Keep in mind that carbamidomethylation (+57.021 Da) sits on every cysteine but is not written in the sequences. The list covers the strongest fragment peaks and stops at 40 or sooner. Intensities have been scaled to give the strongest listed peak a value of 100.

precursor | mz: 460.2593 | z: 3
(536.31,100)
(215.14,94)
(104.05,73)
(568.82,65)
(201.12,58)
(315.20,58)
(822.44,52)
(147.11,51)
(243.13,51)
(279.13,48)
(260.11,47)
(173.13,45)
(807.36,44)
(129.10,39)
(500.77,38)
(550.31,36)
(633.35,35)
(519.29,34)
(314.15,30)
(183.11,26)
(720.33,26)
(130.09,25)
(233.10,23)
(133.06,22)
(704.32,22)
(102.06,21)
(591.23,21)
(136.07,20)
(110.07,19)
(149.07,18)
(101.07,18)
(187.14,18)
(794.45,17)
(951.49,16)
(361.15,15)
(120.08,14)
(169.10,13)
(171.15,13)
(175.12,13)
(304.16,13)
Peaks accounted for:
y1 +K: 147.11
y3 +PA: 315.20
y10(2+): 519.29
y11(2+) +V: 568.82
y12(2+) +E: 633.35
b2 +LE: 243.13
y1-H2O: 129.10
y1-NH3: 130.09
y2-NH3: 201.12
a2: 215.14
immonium E: 102.06
Possible identities:
1) LEVVDRPSPAPAK, 90%
Mods: none
Error: -4.0 ppm
Share of listed intensity explained: 38%
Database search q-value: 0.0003
Taxon: Mycobacterium tuberculosis
Measured neutral mass: 1377.756 Da
Order not fixed by the main ion series: V4-A10, P11-A12

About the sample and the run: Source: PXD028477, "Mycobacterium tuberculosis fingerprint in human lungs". Organisms in this study: Homo sapiens and Mycobacterium tuberculosis H37Rv. Digested with trypsin. Mass spectrometer used: Q Exactive HF-X.